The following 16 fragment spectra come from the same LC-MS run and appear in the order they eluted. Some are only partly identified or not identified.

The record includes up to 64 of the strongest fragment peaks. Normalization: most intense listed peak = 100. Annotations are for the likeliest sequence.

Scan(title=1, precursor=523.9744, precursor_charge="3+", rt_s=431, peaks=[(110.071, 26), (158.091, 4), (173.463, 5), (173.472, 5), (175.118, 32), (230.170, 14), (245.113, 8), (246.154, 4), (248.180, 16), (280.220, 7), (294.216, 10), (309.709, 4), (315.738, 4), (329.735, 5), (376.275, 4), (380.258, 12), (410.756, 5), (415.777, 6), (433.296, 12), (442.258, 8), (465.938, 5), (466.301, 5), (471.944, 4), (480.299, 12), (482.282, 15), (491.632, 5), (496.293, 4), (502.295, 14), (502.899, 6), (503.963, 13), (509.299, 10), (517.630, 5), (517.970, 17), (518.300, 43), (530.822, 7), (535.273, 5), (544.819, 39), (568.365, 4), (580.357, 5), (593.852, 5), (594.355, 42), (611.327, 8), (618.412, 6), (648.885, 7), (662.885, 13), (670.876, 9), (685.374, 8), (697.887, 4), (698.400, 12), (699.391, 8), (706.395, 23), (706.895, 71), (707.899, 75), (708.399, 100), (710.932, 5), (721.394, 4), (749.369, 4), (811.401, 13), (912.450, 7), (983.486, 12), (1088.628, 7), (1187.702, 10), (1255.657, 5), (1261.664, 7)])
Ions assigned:
y_1: 175.118
y_2: 246.154
y_4: 482.282
y_5: 611.327
y_7: 811.401
y_8: 912.450
y_9: 983.486
b_1^2: 294.216
b_2^2: 329.735
b_3^2: 380.258
b_4^2: 415.777
b_5^2: 480.299
b_6: 1088.628
b_6^2: 544.819
b_7: 1187.702
b_7^2: 594.355
b_8^2: 662.885
b_9^2: 698.400
y_1-17: 158.091
precursor-18^3: 517.970
precursor-17^3: 518.300
imm H: 110.071
whole tag: 230.170
Candidate peptides:
1. [+229.1629]-K[+229.1629]ATAEEVHAR [secure, 99%]
Monoisotopic mass: 1568.9040 Da | Mass error: -1.7 ppm

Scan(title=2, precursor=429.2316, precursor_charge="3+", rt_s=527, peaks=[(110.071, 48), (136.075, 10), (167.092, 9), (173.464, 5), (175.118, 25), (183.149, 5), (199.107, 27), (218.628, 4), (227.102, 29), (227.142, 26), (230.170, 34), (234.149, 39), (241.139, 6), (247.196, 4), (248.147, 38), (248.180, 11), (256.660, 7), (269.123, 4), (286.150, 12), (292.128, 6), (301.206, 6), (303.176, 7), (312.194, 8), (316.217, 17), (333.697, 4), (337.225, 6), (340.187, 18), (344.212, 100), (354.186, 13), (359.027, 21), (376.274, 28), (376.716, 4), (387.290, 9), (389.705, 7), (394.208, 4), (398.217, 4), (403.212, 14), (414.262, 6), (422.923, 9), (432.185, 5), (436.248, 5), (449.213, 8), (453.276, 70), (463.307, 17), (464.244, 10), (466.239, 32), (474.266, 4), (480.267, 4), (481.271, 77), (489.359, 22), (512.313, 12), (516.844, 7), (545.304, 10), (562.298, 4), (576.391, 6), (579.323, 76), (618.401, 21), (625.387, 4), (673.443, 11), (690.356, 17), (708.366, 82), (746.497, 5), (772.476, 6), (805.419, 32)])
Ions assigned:
y_1: 175.118
y_2: 303.176
y_3: 466.239
y_4: 579.323
y_5: 708.366
y_6: 805.419
y_6^2: 403.212
b_1: 344.212
b_2: 481.271
b_2^2: 241.139
b_4^2: 354.186
y_2-17: 286.150
y_3-17: 449.213
y_4-17: 562.298
y_5-18: 690.356
y_6-18^2: 394.208
b_2-17: 464.244
a_1: 316.217
a_2: 453.276
int PE-28: 199.107
int PE: 227.102
int YQ: 292.128
int PEL: 340.187
imm H: 110.071
imm Y: 136.075
whole tag: 230.170
Candidate peptides:
1. [+229.1629]-NHPELYQR [secure, 99%]
Monoisotopic mass: 1284.6778 Da | Mass error: -3.7 ppm

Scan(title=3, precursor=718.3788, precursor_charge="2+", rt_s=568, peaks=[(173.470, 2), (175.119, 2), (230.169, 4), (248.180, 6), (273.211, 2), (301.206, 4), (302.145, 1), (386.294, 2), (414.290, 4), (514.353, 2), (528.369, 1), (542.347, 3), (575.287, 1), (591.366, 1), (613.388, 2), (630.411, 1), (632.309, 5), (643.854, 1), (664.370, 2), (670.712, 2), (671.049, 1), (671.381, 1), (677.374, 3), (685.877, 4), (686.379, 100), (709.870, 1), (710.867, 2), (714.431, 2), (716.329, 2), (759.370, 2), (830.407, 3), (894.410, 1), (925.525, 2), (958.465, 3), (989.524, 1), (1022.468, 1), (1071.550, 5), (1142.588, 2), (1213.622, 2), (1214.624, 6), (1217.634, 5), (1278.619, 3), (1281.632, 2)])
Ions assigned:
y_1: 175.119
y_6: 575.287
y_9: 894.410
y_10: 1022.468
b_1: 301.206
b_2: 414.290
b_3: 542.347
b_4: 613.388
b_5: 714.431
b_8: 989.524
y_3-17: 302.145
y_8-64: 759.370
y_9-64: 830.407
y_10-64: 958.465
y_11-64: 1071.550
b_8-64: 925.525
a_1: 273.211
a_2: 386.294
a_3: 514.353
precursor-64^2: 686.379
precursor-17^2: 709.870
whole tag: 230.169
Candidate peptides:
1. [+229.1629]-ALQATM[+15.9949]GAQGSR [probable, 90%]
Monoisotopic mass: 1434.7452 Da | Mass error: -1.5 ppm

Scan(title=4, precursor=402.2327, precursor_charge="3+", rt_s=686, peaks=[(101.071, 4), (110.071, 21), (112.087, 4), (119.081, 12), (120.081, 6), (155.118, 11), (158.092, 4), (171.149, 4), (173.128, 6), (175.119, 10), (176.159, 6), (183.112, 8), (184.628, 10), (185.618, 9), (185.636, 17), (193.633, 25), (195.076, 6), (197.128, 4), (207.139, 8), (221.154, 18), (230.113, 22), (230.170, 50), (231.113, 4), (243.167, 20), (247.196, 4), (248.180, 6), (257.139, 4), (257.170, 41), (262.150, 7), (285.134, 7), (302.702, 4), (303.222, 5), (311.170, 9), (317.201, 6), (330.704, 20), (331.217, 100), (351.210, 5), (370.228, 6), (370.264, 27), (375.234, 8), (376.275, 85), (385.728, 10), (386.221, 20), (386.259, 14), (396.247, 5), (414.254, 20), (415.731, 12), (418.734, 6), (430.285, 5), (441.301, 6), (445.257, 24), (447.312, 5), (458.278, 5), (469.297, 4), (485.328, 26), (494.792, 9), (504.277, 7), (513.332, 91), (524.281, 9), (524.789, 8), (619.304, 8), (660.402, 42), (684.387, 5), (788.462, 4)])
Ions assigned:
y_1: 175.119
y_2: 262.150
y_3: 375.234
y_4: 504.277
y_5: 619.304
b_1: 317.201
b_2: 430.285
b_4^2: 351.210
b_5^2: 415.731
y_1-17: 158.092
b_4-17: 684.387
imm R-17: 112.087
whole tag: 230.170
Candidate peptides:
1. [+229.1629]-SLRDEISR [probable, 90%]
Monoisotopic mass: 1203.6774 Da | Mass error: -1.0 ppm

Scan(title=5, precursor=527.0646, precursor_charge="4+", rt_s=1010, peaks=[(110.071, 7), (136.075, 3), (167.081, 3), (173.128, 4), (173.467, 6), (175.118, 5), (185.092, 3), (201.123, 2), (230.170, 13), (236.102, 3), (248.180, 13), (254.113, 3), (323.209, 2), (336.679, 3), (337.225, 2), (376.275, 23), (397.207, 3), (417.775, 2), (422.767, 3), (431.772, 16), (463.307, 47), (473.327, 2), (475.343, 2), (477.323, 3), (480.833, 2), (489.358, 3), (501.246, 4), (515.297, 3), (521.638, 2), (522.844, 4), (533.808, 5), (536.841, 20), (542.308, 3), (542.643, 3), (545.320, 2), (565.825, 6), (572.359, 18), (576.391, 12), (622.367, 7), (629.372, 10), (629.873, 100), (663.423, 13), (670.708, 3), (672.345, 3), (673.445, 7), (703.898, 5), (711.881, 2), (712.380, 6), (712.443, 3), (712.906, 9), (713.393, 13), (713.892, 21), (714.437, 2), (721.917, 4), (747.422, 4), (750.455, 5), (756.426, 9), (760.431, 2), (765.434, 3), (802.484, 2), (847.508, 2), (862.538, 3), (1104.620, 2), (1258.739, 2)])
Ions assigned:
y_1: 376.275
y_2: 463.307
y_3: 576.391
y_4: 663.423
y_5: 750.455
y_6: 847.508
b_4: 862.538
b_4^2: 431.772
b_6^2: 536.841
b_7^2: 572.359
b_8: 1258.739
b_8^2: 629.873
b_10^2: 721.917
b_11^2: 765.434
y_4-18^2: 323.209
b_4-18^2: 422.767
b_10-18^2: 712.906
b_11-18^2: 756.426
int PS-18: 167.081
int SL-28: 173.128
int PS: 185.092
int SL: 201.123
int PLAD: 397.207
whole tag: 230.170
Candidate peptides:
1. [+229.1629]-K[+229.1629]SSTPLADPSSLSK[+229.1629] [secure, 99%]
Monoisotopic mass: 2104.2348 Da | Mass error: -2.6 ppm

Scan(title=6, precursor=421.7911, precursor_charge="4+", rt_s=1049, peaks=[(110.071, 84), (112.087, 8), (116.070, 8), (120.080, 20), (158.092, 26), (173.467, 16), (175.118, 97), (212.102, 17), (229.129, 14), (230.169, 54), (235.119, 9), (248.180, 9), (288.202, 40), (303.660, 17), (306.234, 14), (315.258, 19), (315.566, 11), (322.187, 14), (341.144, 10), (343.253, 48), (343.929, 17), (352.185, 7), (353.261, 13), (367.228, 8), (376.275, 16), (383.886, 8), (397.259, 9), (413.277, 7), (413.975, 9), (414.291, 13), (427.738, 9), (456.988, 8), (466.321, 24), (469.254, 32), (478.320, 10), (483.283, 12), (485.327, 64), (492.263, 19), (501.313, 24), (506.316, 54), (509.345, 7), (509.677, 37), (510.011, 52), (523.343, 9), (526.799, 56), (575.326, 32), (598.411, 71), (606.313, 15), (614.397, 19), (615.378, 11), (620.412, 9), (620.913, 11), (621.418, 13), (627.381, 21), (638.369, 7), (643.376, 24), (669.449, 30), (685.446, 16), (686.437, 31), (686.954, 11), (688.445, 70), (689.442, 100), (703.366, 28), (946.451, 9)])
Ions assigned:
y_1: 175.118
y_2: 288.202
y_5: 627.381
b_2^3: 315.566
b_3^3: 353.261
b_6^3: 466.321
y_1-17: 158.092
imm R-17: 112.087
whole tag: 230.169
Candidate peptides:
1. [+229.1629]-K[+229.1629]K[+229.1629]LPLELR [probable, 90%]
Monoisotopic mass: 1683.1379 Da | Mass error: -1.6 ppm

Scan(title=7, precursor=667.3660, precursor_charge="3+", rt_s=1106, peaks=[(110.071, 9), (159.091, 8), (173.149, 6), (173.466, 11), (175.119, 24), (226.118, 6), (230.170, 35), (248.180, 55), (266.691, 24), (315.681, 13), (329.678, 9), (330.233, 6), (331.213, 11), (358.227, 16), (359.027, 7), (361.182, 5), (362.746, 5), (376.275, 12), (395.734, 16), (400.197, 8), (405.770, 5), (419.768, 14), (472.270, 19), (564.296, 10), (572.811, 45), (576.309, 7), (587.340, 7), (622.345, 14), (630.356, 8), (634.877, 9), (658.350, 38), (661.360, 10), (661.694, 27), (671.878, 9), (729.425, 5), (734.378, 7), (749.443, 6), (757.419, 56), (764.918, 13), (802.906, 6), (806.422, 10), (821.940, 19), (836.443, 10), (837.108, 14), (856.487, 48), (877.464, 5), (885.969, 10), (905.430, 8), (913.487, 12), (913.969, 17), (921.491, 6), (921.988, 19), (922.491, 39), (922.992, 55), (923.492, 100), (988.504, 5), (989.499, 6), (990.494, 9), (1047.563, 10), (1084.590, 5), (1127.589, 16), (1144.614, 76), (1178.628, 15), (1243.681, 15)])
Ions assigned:
y_1: 175.119
y_2^2: 266.691
y_3^2: 331.213
y_4^2: 395.734
y_7: 1047.563
y_8: 1144.614
y_8^2: 572.811
y_9: 1243.681
y_9^2: 622.345
y_10^2: 671.878
y_11^2: 764.918
y_12^2: 821.940
b_1: 358.227
b_2: 472.270
b_3: 658.350
b_4: 757.419
b_5: 856.487
b_12^2: 913.487
y_8-17: 1127.589
y_8-17^2: 564.296
a_1: 330.233
a_3: 630.356
a_4: 729.425
precursor-18^3: 661.360
precursor-17^3: 661.694
int PGA: 226.118
int NWV: 400.197
imm W: 159.091
whole tag: 230.170
Candidate peptides:
1. [+229.1629]-QNWVVPGAEEEK[+229.1629]R [secure, 99%]
Monoisotopic mass: 1999.0893 Da | Mass error: -6.5 ppm

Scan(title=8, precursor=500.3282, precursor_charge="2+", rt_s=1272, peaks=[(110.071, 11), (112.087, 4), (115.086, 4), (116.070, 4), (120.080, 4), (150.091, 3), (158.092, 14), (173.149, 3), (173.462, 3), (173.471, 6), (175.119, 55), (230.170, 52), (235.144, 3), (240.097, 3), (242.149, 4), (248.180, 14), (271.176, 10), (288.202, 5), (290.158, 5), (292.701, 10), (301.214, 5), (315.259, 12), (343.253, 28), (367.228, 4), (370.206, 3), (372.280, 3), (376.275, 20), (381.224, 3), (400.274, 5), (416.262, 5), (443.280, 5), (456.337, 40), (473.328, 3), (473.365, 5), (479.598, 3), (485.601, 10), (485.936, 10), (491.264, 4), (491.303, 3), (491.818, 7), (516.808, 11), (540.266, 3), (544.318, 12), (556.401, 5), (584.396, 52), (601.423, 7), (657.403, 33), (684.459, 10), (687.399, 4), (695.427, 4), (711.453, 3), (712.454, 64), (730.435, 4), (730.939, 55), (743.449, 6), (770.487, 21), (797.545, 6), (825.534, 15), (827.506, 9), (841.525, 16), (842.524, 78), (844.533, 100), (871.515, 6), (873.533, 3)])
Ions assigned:
y_1: 175.119
y_4: 416.262
y_5: 544.318
y_6: 657.403
b_1: 343.253
b_2: 456.337
b_3: 584.396
b_6: 825.534
y_1-17: 158.092
a_1: 315.259
a_3: 556.401
a_6: 797.545
precursor-17^2: 491.818
int AVA: 242.149
int QAVA: 370.206
imm R-17: 112.087
whole tag: 230.170
Candidate peptides:
1. [+229.1629]-LLQAVAR [favoured, 80%]

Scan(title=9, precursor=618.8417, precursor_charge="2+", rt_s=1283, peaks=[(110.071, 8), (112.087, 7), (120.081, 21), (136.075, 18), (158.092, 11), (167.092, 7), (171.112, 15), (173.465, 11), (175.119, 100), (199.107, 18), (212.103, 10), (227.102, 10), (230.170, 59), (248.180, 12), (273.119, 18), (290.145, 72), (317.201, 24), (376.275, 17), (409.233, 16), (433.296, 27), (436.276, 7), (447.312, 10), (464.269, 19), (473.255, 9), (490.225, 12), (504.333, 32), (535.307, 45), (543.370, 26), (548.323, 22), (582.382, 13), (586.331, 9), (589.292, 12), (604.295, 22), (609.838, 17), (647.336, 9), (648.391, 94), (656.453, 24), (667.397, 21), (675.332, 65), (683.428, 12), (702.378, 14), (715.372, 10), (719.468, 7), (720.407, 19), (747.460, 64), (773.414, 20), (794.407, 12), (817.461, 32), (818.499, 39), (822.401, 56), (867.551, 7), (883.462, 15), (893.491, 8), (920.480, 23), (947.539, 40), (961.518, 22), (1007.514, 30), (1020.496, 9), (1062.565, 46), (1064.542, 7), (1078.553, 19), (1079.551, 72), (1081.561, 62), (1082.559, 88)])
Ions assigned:
y_1: 175.119
y_2: 290.145
y_4: 490.225
y_5: 589.292
y_6: 702.378
y_7: 773.414
y_8: 920.480
b_1: 317.201
b_2: 464.269
b_3: 535.307
b_4: 648.391
b_5: 747.460
b_6: 818.499
b_7: 947.539
b_8: 1062.565
y_1-17: 158.092
y_2-17: 273.119
a_2: 436.276
a_5: 719.468
precursor-18^2: 609.838
int VA: 171.112
imm R-17: 112.087
imm F: 120.081
whole tag: 230.170
Candidate peptides:
1. [+229.1629]-SFALVAEDR [secure, 99%]
Monoisotopic mass: 1235.6713 Da | Mass error: -2.0 ppm

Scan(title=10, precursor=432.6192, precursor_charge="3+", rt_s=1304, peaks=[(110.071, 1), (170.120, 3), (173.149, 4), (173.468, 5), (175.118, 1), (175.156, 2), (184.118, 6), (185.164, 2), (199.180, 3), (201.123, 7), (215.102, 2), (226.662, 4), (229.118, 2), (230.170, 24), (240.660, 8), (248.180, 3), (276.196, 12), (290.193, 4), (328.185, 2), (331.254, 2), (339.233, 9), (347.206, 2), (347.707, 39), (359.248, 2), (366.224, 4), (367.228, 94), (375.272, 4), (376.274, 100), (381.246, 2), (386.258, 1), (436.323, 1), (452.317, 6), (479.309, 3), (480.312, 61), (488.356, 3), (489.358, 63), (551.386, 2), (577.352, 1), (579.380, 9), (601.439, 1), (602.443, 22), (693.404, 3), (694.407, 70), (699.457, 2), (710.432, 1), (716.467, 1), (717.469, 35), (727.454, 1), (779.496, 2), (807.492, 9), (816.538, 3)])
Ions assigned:
y_1: 376.274
y_2: 489.358
y_3: 602.443
y_4: 717.469
y_5: 816.538
b_1: 367.228
b_1^2: 184.118
b_2: 480.312
b_2^2: 240.660
b_3: 579.380
b_3^2: 290.193
b_4: 694.407
b_4^2: 347.707
b_5: 807.492
y_1-17: 359.248
y_4-18: 699.457
a_1: 339.233
a_2: 452.317
a_3: 551.386
a_5: 779.496
int DL-28: 201.123
int VD: 215.102
int DL: 229.118
int LVD: 328.185
imm H: 110.071
whole tag: 230.170
Candidate peptides:
1. [+229.1629]-HLVDLIK[+229.1629] [secure, 99%]
Monoisotopic mass: 1294.8379 Da | Mass error: -1.6 ppm

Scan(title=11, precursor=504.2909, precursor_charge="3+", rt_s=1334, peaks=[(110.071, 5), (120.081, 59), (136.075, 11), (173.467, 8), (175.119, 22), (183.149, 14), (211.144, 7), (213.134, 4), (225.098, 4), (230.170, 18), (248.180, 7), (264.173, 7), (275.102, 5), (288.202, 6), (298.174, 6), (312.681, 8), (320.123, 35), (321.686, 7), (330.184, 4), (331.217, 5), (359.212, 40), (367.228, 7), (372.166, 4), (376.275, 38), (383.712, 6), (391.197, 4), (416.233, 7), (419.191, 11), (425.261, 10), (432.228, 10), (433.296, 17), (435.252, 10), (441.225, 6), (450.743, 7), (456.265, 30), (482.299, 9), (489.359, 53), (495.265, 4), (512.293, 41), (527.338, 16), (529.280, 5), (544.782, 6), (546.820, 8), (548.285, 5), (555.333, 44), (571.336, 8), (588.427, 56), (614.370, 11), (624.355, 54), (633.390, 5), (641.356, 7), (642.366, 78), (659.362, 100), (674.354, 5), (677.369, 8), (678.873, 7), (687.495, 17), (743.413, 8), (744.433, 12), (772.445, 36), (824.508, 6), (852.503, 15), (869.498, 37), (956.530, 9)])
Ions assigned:
y_1: 175.119
y_2: 288.202
y_3: 425.261
y_3^2: 213.134
y_4: 512.293
y_5: 659.362
y_5^2: 330.184
y_6: 772.445
y_7: 869.498
y_7^2: 435.252
y_8: 956.530
b_1: 359.212
b_2: 456.265
b_3: 555.333
b_4: 642.366
b_6: 852.503
y_4-17: 495.265
y_5-18: 641.356
b_4-18: 624.355
a_1: 331.217
a_3: 527.338
a_4: 614.370
a_6: 824.508
int PL-28: 183.149
int PL: 211.144
int SH: 225.098
int SPL: 298.174
int FSH: 372.166
imm H: 110.071
imm F: 120.081
whole tag: 230.170
Candidate peptides:
1. [+229.1629]-EPVSPLFSHLR [secure, 99%]
Monoisotopic mass: 1509.8507 Da | Mass error: +0.1 ppm

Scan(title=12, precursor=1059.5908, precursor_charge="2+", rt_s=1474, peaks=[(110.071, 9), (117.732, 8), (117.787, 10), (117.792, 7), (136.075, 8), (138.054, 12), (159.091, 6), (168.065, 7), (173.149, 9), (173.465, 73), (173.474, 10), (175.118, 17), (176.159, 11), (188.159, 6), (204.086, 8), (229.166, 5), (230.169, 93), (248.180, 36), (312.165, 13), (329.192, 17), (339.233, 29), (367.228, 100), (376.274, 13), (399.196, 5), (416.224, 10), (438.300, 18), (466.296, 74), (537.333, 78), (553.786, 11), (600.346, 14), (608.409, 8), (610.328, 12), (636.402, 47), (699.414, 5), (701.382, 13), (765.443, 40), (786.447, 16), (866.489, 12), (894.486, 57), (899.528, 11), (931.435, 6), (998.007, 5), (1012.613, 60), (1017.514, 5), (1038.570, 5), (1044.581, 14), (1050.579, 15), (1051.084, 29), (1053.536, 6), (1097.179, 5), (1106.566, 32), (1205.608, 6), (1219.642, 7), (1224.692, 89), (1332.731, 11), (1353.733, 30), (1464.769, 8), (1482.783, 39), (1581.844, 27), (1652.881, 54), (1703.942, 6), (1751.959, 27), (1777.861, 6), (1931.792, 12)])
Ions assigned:
y_1: 175.118
y_3: 329.192
y_4: 416.224
y_6: 600.346
y_7: 699.414
y_8: 786.447
y_9: 899.528
y_10: 1012.613
y_12: 1224.692
y_13: 1353.733
y_14: 1482.783
y_15: 1581.844
y_16: 1652.881
y_17: 1751.959
b_1: 367.228
b_2: 466.296
b_3: 537.333
b_4: 636.402
b_5: 765.443
b_6: 894.486
b_8: 1106.566
b_9: 1219.642
b_9^2: 610.328
b_10: 1332.731
y_3-17: 312.165
y_4-17: 399.196
y_14-18: 1464.769
b_11-18^2: 701.382
a_1: 339.233
a_2: 438.300
a_4: 608.409
a_6: 866.489
precursor-18^2: 1050.579
precursor-17^2: 1051.084
imm H: 110.071
whole tag: 230.169
Candidate peptides:
1. [+229.1629]-HVAVEEPDIISVAISPGR [secure, 99%]
Monoisotopic mass: 2117.1684 Da | Mass error: -0.6 ppm

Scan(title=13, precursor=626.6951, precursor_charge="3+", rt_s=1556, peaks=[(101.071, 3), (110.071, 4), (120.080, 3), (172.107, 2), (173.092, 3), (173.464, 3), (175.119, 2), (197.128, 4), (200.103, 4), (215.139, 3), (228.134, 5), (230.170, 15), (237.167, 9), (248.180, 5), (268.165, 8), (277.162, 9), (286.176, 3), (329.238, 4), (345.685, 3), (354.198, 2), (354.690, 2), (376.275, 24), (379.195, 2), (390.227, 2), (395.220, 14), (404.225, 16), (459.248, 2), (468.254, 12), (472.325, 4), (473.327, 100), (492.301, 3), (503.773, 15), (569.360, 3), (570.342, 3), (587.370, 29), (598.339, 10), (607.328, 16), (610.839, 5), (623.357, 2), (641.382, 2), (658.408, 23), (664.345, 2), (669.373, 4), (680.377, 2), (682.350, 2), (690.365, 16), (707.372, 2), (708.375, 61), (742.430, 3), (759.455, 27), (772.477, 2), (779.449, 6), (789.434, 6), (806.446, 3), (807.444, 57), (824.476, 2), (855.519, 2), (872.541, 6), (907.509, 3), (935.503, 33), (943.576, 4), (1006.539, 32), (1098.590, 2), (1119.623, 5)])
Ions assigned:
y_1: 376.275
y_2: 473.327
y_2^2: 237.167
y_3: 587.370
y_4: 658.408
y_5: 759.455
y_6: 872.541
y_7: 943.576
b_1: 329.238
b_2: 492.301
b_3: 607.328
b_4: 708.375
b_5: 807.444
b_6: 935.503
b_7: 1006.539
b_8: 1119.623
y_3-18: 569.360
y_3-17: 570.342
y_4-17: 641.382
y_5-17: 742.430
y_6-17: 855.519
b_4-18: 690.365
b_5-18: 789.434
a_4: 680.377
a_5: 779.449
a_6: 907.509
int QA-28: 172.107
int TA: 173.092
int LT-18: 197.128
int QA: 200.103
int LT: 215.139
int VQ: 228.134
int ALT-18: 268.165
int ALT: 286.176
imm Q: 101.071
whole tag: 230.170
Candidate peptides:
1. [+229.1629]-VYDTVQALTANPK[+229.1629] [secure, 99%]
Monoisotopic mass: 1877.0664 Da | Mass error: -1.6 ppm

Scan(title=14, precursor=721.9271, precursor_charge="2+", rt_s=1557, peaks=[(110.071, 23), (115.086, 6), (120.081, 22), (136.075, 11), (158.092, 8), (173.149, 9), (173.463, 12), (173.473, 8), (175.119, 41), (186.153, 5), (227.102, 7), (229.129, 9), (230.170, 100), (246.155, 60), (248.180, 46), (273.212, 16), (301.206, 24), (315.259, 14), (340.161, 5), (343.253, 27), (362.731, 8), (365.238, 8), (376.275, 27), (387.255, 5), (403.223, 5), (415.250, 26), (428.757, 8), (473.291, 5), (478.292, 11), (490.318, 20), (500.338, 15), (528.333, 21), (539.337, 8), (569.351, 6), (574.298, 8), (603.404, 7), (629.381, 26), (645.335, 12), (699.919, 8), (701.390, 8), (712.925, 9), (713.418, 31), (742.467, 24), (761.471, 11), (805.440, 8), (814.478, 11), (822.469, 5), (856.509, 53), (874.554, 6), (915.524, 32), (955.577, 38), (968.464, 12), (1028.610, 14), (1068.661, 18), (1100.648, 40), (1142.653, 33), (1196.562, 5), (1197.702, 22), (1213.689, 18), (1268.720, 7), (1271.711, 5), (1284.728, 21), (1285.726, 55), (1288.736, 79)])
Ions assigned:
y_1: 175.119
y_2: 246.155
y_6: 701.390
y_7: 814.478
y_8: 915.524
y_9: 1028.610
y_10: 1142.653
b_1: 301.206
b_2: 415.250
b_3: 528.333
b_4: 629.381
b_5: 742.467
b_6: 856.509
b_7: 955.577
b_8: 1068.661
b_9: 1197.702
y_1-17: 158.092
y_2-17: 229.129
a_1: 273.212
a_2: 387.255
a_3: 500.338
precursor-18^2: 712.925
precursor-17^2: 713.418
whole tag: 230.170
Candidate peptides:
1. [+229.1629]-ANITLNVLEAR [secure, 99%]
Monoisotopic mass: 1441.8456 Da | Mass error: -4.1 ppm
Likely co-fragmented peptide: [+229.1629]-LPEISALNK[+229.1629] [z=2] - y_1 376.275, y_2 490.318, b_3 569.351, y_3 603.404, y_5 761.471, y_6 874.554, y_8 1100.648

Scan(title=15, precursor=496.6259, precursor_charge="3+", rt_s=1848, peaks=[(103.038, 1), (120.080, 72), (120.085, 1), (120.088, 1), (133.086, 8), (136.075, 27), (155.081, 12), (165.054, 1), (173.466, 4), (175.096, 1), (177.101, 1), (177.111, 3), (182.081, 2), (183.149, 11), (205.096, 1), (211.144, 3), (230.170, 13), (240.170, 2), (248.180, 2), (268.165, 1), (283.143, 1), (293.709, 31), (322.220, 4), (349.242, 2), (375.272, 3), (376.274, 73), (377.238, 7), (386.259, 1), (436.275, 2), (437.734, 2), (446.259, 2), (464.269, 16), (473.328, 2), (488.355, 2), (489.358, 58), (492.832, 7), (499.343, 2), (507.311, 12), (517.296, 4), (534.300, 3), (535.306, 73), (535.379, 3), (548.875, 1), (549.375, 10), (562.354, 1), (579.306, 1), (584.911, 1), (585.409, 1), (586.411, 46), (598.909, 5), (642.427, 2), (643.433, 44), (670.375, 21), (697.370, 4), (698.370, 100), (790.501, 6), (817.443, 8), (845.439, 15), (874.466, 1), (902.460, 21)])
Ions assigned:
y_1: 376.274
y_2: 489.358
y_3: 586.411
y_3^2: 293.709
y_4: 643.433
y_4^2: 322.220
y_5: 790.501
b_1: 377.238
b_2: 464.269
b_3: 535.306
b_4: 698.370
b_5: 845.439
b_6: 902.460
b_2-18: 446.259
b_3-18: 517.296
a_1: 349.242
a_2: 436.275
a_3: 507.311
a_4: 670.375
a_5: 817.443
a_6: 874.466
int GP: 155.081
int FG-28: 177.101
int PL-28: 183.149
int FG: 205.096
int PL: 211.144
int GPL: 268.165
imm F: 120.080
imm Y: 136.075
whole tag: 230.170
Candidate peptides:
1. [+229.1629]-FSAYFGPLK[+229.1629] [secure, 99%]
Monoisotopic mass: 1486.8590 Da | Mass error: -2.1 ppm

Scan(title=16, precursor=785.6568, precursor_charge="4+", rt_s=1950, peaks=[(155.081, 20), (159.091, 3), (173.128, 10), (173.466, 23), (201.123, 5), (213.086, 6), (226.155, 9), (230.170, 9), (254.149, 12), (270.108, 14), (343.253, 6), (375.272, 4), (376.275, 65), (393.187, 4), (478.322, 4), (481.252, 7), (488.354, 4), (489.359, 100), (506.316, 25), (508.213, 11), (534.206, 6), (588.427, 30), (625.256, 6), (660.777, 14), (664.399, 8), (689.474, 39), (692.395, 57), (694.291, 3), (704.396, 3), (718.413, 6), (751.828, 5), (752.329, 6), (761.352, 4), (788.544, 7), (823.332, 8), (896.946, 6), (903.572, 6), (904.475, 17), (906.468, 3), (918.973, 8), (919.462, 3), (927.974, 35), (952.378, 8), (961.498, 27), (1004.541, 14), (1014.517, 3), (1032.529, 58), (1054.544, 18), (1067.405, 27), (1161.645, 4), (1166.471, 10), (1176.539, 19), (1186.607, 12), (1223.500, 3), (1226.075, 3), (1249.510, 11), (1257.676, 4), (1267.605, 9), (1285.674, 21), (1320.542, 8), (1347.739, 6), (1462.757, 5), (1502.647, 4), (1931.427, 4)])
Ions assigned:
y_1: 376.275
y_2: 489.359
y_3: 588.427
y_4: 689.474
y_5: 788.544
y_6: 903.572
y_8: 1161.645
y_9: 1347.739
y_10: 1462.757
y_14^2: 927.974
y_17^2: 1054.544
b_1: 343.253
b_2: 506.316
b_3: 692.395
b_5: 904.475
b_6: 961.498
b_7: 1032.529
b_9: 1186.607
b_10: 1285.674
b_15^2: 896.946
b_19^2: 1176.539
b_20^2: 1226.075
y_14-18^2: 918.973
y_14-17^2: 919.462
b_7-18: 1014.517
a_2: 478.322
a_3: 664.399
a_7: 1004.541
a_10: 1257.676
int PG: 155.081
int VT-28: 173.128
int VT: 201.123
int PD: 213.086
int PGV: 254.149
int PDG: 270.108
int PGTH: 393.187
int PGTHD: 508.213
int PGTHDW: 694.291
imm W: 159.091
whole tag: 230.170
Candidate peptides:
1. [+229.1629]-LYWPDGAPGVPGTHDWEEDVTVLK[+229.1629] [secure, 99%]
Monoisotopic mass: 3138.6068 Da | Mass error: -2.8 ppm

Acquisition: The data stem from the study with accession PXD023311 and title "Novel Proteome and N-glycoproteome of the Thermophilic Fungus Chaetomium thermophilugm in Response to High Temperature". Sample organism: Thermochaetoides thermophila. Recorded for this sample: strain: CGMCC 3.17990; material: mycelium; medium: CCM medium; time: 3 days growth; temperature: 30, 50 and 55 °C mixed in one TMT set; fraction: 16. Enzymatic digestion was performed using trypsin. Spectra from Q Exactive Plus, fragmentation method HCD.